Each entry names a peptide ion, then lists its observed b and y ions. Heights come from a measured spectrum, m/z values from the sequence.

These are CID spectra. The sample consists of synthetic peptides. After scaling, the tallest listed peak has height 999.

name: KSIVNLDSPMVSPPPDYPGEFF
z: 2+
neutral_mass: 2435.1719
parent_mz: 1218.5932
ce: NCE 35
mz: [428.2867, 442.1973, 499.2187, 542.3297, 596.2715, 636.3369, 655.4138, 733.3896, 759.3348, 770.4407, 839.4294, 857.4727, 874.3618, 920.9611, 954.5255, 969.4875, 971.4146, 997.9982, 1068.4673, 1085.5659, 1165.5200, 1184.6344, 1252.5521, 1271.6664, 1351.6205, 1368.7191, 1465.7720, 1482.6610, 1562.8247, 1579.7137, 1666.7457, 1677.8517, 1781.7727, 1840.9149, 1894.8568, 1937.9678, 1994.9891]
RelativeIntensity: [6, 2, 1, 6, 126, 1, 17, 1, 166, 79, 14, 78, 1, 3, 5, 8, 40, 6, 145, 44, 999, 393, 303, 735, 31, 49, 19, 3, 5, 71, 50, 101, 10, 130, 4, 1, 1]
annotation: ["b4", "y3", "y4", "b5", "y5", "b12^2+", "b6", "b14^2+", "y6", "b7", "b16^2+", "b8", "y7", "b17^2+", "b9", "b18^2+", "y8", "b19^2+", "y9", "b10", "y10", "b11", "y11", "b12", "y12", "b13", "b14", "y13", "b15", "y14", "y15", "b16", "y16", "b17", "y17", "b18", "b19"]

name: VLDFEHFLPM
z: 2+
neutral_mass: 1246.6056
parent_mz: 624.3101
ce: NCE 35
mz: [213.1598, 247.1111, 322.6649, 328.1867, 360.1952, 387.1862, 460.7204, 475.2551, 501.2582, 507.2636, 518.2338, 549.7845, 574.7759, 604.2977, 644.3225, 741.3566, 773.3651, 888.4250, 920.4335, 1001.5091, 1035.4604, 1148.5444]
RelativeIntensity: [11, 575, 1, 7, 9, 1, 4, 8, 10, 3, 5, 91, 4, 2, 3, 4, 6, 15, 6, 999, 37, 1]
annotation: ["b2", "y2", "y5^2+", "b3", "y3", "y6^2+", "y7^2+", "b4", "b8^2+", "y4", "y8^2+", "b9^2+", "y9^2+", "b5", "y5", "b6", "y6", "b7", "y7", "b8", "y8", "y9"]

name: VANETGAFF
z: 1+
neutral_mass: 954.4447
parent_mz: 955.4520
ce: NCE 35
mz: [313.1547, 414.1983, 441.2133, 515.2460, 542.2609, 572.2675, 643.3046, 671.3035, 785.3464, 790.3730, 856.3835]
RelativeIntensity: [11, 13, 8, 88, 116, 71, 373, 69, 147, 999, 8]
annotation: ["y2", "b4", "y4", "b5", "y5", "b6", "b7", "y6", "y7", "b8", "y8"]

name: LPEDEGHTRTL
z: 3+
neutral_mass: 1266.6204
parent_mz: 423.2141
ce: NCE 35
mz: [132.1019, 195.1290, 211.1441, 233.1496, 314.1823, 340.1867, 342.6930, 389.2507, 389.6719, 407.2143, 440.1958, 455.2137, 464.7278, 490.2984, 518.2463, 529.2491, 568.7702, 577.7755, 584.2562, 627.3573, 641.2777, 684.3787, 778.3366, 813.4213, 928.4483, 1057.4908]
RelativeIntensity: [2, 1, 20, 2, 10, 6, 76, 25, 25, 39, 1, 34, 26, 29, 2, 185, 107, 999, 20, 3, 1, 4, 1, 3, 3, 1]
annotation: ["y1", "y3^2+", "b2", "y2", "y5^2+", "b3", "y6^2+", "y3", "b7^2+", "y7^2+", "b8^2+", "b4", "y8^2+", "y4", "b9^2+", "y9^2+", "b10^2+", "y10^2+", "b5", "y5", "b6", "y6", "b7", "y7", "y8", "y9"]

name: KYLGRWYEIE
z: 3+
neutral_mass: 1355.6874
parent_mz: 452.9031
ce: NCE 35
mz: [148.0604, 203.1284, 261.1445, 292.1656, 309.6897, 390.1871, 402.7294, 405.2496, 462.2711, 476.7298, 484.2610, 533.2719, 548.7823, 553.2504, 614.8035, 618.3722, 739.3297, 804.4515, 967.5148, 1096.5575]
RelativeIntensity: [588, 1, 171, 5, 16, 27, 15, 12, 1, 2, 174, 6, 999, 7, 91, 8, 6, 1, 1, 1]
annotation: ["y1", "b3^2+", "y2", "b2", "b5^2+", "y3", "b6^2+", "b3", "b4", "y7^2+", "b7^2+", "y8^2+", "b8^2+", "y4", "y9^2+", "b5", "y5", "b6", "b7", "b8"]

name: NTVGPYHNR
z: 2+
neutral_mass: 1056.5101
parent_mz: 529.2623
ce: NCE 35
mz: [175.1190, 216.0979, 289.1619, 315.1663, 343.6721, 372.1828, 372.1878, 421.7170, 426.2208, 442.2065, 469.2405, 472.2408, 589.2841, 632.3038, 686.3369, 743.3583, 769.3628, 842.4268, 883.4057]
RelativeIntensity: [38, 182, 79, 139, 62, 200, 200, 639, 76, 19, 21, 177, 19, 15, 342, 999, 65, 203, 27]
annotation: ["y1", "b2", "y2", "b3", "y5^2+", "y6^2+", "b4", "y7^2+", "y3", "b8^2+", "b5", "y8^2+", "y4", "b6", "y5", "y6", "b7", "y7", "b8"]

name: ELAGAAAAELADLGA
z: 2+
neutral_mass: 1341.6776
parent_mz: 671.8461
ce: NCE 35
mz: [243.1339, 260.1605, 314.1711, 371.1925, 375.1874, 442.2296, 446.2245, 513.2667, 559.3086, 584.3038, 655.3409, 688.3512, 759.3883, 784.3835, 830.4254, 897.4677, 901.4625, 968.5048, 972.4996, 1029.5211, 1083.5317, 1100.5582, 1196.6157, 1213.6423, 1253.6372]
RelativeIntensity: [30, 94, 83, 32, 360, 172, 286, 264, 524, 526, 610, 359, 397, 540, 230, 479, 217, 999, 18, 195, 924, 23, 403, 10, 15]
annotation: ["b2", "y3", "b3", "b4", "y4", "b5", "y5", "b6", "y6", "b7", "b8", "y7", "y8", "b9", "y9", "b10", "y10", "b11", "y11", "y12", "b12", "y13", "b13", "y14", "b14"]

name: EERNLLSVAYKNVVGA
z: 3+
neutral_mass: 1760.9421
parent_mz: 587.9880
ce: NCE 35
mz: [208.1004, 246.1448, 259.0925, 294.1792, 345.2133, 375.7109, 378.2060, 411.2294, 415.1936, 421.7220, 459.2562, 460.7636, 471.2562, 504.2797, 506.7747, 587.3511, 588.3064, 617.3637, 642.3206, 652.3539, 674.3852, 709.3754, 750.4145, 755.4046, 758.9095, 808.4437, 816.9570, 821.4516, 836.9545, 842.4366, 920.5200, 941.5051, 1007.5520, 1012.5422, 1120.6361, 1175.6055, 1303.7004]
RelativeIntensity: [1, 18, 1, 1, 1, 6, 11, 9, 3, 9, 20, 13, 37, 24, 136, 1, 1, 1, 6, 40, 2, 20, 120, 22, 233, 999, 1, 67, 84, 12, 4, 16, 12, 10, 1, 14, 1]
annotation: ["b3^2+", "y3", "b2", "y6^2+", "y4", "y7^2+", "b6^2+", "y8^2+", "b3", "b7^2+", "y5", "y9^2+", "b8^2+", "y10^2+", "b9^2+", "y6", "b10^2+", "y12^2+", "b5", "b11^2+", "y13^2+", "b12^2+", "y7", "b6", "b13^2+", "b14^2+", "y15^2+", "y8", "b15^2+", "b7", "y9", "b8", "y10", "b9", "y11", "b10", "b11"]

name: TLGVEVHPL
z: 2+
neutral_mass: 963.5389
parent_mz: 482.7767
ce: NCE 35
mz: [215.1390, 229.1547, 233.1446, 272.1605, 347.2001, 366.2136, 368.7030, 371.2289, 375.7109, 417.2294, 432.2529, 465.2820, 500.2715, 594.3246, 599.3399, 693.3930, 736.3988, 750.4145, 833.4516, 863.4985]
RelativeIntensity: [291, 28, 2, 57, 2, 51, 2, 111, 11, 50, 31, 103, 29, 259, 27, 48, 26, 999, 11, 3]
annotation: ["b2", "y2", "y4^2+", "b3", "y6^2+", "y3", "b7^2+", "b4", "y7^2+", "b8^2+", "y8^2+", "y4", "b5", "y5", "b6", "y6", "b7", "y7", "b8", "y8"]

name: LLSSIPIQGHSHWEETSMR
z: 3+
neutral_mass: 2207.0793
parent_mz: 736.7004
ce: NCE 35
mz: [227.1754, 312.1445, 314.2074, 393.1915, 401.2395, 469.7055, 494.2391, 514.3235, 523.8033, 538.2349, 567.3193, 611.3763, 623.2817, 635.8488, 650.2804, 678.7911, 742.8204, 752.3243, 793.4097, 799.3624, 847.8888, 852.5189, 857.9310, 908.4548, 909.5404, 947.9468, 1046.5994, 1075.4625, 1162.4946, 1270.6902, 1299.5535, 1356.5750, 1585.8121, 1597.7177, 1807.8544]
RelativeIntensity: [10, 1, 9, 2, 17, 8, 5, 43, 1, 1, 1, 3, 8, 5, 6, 27, 1, 6, 4, 9, 999, 3, 3, 1, 2, 90, 2, 3, 1, 1, 1, 1, 1, 1, 1]
annotation: ["b2", "y5^2+", "b3", "y3", "b4", "y7^2+", "y4", "b5", "b10^2+", "y8^2+", "b11^2+", "b6", "y5", "b12^2+", "y10^2+", "y11^2+", "y12^2+", "y6", "b14^2+", "y13^2+", "y14^2+", "b8", "b15^2+", "b16^2+", "b9", "y16^2+", "b10", "y8", "y9", "b12", "y10", "y11", "b14", "y13", "y15"]

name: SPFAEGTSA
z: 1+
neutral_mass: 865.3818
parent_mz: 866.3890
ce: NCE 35
mz: [278.1347, 332.1605, 335.1561, 403.1976, 464.1987, 532.2402, 535.2358, 589.2617, 682.3043, 690.3093, 777.3414, 779.3570]
RelativeIntensity: [7, 69, 28, 193, 229, 943, 310, 416, 278, 999, 915, 46]
annotation: ["y3", "b3", "y4", "b4", "y5", "b5", "y6", "b6", "y7", "b7", "b8", "y8"]

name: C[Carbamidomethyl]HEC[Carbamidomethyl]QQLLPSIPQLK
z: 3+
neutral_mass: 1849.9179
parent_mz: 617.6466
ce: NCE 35
mz: [214.0733, 243.1577, 260.1969, 294.0887, 298.0968, 343.2158, 358.1180, 388.2554, 391.7422, 422.1472, 427.1394, 448.2842, 478.6893, 485.3082, 535.2313, 598.3923, 627.2737, 683.8157, 685.4243, 712.9001, 715.2286, 732.3421, 777.4214, 782.4771, 796.3714, 843.2872, 852.9135, 895.5612, 956.3713, 1008.6452, 1069.4553, 1366.6243]
RelativeIntensity: [2, 26, 24, 18, 21, 51, 66, 15, 294, 50, 23, 34, 286, 130, 999, 77, 19, 41, 44, 36, 32, 38, 38, 774, 64, 41, 43, 52, 63, 37, 95, 1]
annotation: ["b3^2+", "y4^2+", "y2", "b4^2+", "b2", "y6^2+", "b5^2+", "y3", "y7^2+", "b6^2+", "b3", "y8^2+", "b7^2+", "y4", "b8^2+", "y5", "b10^2+", "b11^2+", "y6", "y12^2+", "b5", "b12^2+", "y13^2+", "y7", "b13^2+", "b6", "b14^2+", "y8", "b7", "y9", "b8", "b11"]

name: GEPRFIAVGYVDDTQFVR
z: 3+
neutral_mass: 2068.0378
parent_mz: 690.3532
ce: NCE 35
mz: [211.1315, 274.1874, 275.1608, 284.1241, 294.1505, 350.6925, 383.1981, 386.2110, 421.2558, 435.7452, 440.2252, 464.2560, 490.2458, 545.7877, 549.3143, 571.7775, 587.2936, 595.3218, 600.2882, 649.8224, 650.3621, 652.8353, 700.3777, 710.3488, 760.8726, 765.3890, 771.4148, 824.9019, 870.4832, 880.4159, 898.4361, 927.5047, 941.9941, 979.4843, 1006.5154, 1090.5680, 1142.5476, 1189.6365, 1199.5691, 1298.6376, 1304.6633, 1419.6903]
RelativeIntensity: [1, 74, 17, 2, 4, 8, 4, 44, 282, 93, 184, 58, 159, 769, 138, 155, 14, 797, 165, 105, 169, 178, 73, 55, 111, 204, 113, 396, 235, 999, 376, 160, 124, 301, 4, 206, 59, 24, 95, 7, 4, 1]
annotation: ["y3^2+", "y2", "y4^2+", "b3", "b5^2+", "b6^2+", "y6^2+", "b7^2+", "y3", "b8^2+", "b4", "b9^2+", "y8^2+", "b10^2+", "y4", "y9^2+", "b5", "b11^2+", "y10^2+", "y11^2+", "y5", "b12^2+", "b6", "b13^2+", "b14^2+", "y6", "b7", "b15^2+", "b8", "y7", "b16^2+", "b9", "y16^2+", "y8", "y17^2+", "b10", "y9", "b11", "y10", "y11", "b12", "b13"]

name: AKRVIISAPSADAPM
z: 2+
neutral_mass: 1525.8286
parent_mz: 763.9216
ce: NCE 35
mz: [247.1111, 318.1482, 356.2405, 420.2767, 433.1751, 455.3089, 504.2122, 512.3191, 547.8376, 568.3929, 591.2443, 605.3511, 640.8697, 664.3556, 681.4770, 688.2971, 689.3961, 728.4030, 768.5090, 839.5461, 846.3662, 936.5989, 959.4503, 1023.6309, 1072.5343, 1094.6681, 1171.6028, 1209.6949, 1280.7321, 1327.7039, 1377.7849]
RelativeIntensity: [295, 84, 23, 4, 12, 34, 70, 23, 40, 146, 42, 305, 709, 25, 494, 449, 267, 60, 7, 637, 96, 44, 65, 37, 11, 95, 14, 353, 999, 18, 2]
annotation: ["y2", "y3", "b3", "b8^2+", "y4", "b4", "y5", "b10^2+", "b11^2+", "b5", "y6", "b12^2+", "b13^2+", "y13^2+", "b6", "y7", "b14^2+", "y14^2+", "b7", "b8", "y9", "b9", "y10", "b10", "y11", "b11", "y12", "b12", "b13", "y13", "b14"]